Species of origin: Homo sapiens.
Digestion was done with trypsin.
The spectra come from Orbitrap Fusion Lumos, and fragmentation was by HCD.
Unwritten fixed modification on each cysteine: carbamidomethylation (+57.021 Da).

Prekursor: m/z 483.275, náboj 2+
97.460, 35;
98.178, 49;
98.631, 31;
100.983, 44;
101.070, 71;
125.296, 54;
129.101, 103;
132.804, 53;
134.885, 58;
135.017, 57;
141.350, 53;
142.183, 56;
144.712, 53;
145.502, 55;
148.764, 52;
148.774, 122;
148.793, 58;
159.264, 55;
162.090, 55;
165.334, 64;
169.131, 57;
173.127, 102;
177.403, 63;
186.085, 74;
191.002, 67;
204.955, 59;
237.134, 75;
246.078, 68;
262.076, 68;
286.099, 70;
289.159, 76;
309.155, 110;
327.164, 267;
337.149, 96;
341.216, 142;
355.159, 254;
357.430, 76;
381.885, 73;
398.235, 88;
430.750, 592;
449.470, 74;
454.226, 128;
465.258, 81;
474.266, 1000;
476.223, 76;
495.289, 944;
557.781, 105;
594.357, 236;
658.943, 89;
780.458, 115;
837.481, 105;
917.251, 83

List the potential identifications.
- QGSVVPGPPK [very strong]

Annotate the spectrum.
a1 (101.070); y1-H2O (129.101); b2 (186.085); y3 (341.216); b4-NH3 (355.159); y4 (398.235); b5-NH3 (454.226); p-H2O++ (474.266); y5 (495.289); y6 (594.357); y8 (780.458); y9 (837.481)

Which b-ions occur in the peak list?
b2.

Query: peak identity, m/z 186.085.
The ion observed at m/z 186.085 is b2. It represents the first 2 residues (QG), charge 1+.

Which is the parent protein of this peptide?
Microtubule-associated protein 6 (MAP6, Q96JE9), residues 485 to 494.

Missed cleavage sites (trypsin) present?
Zero missed sites.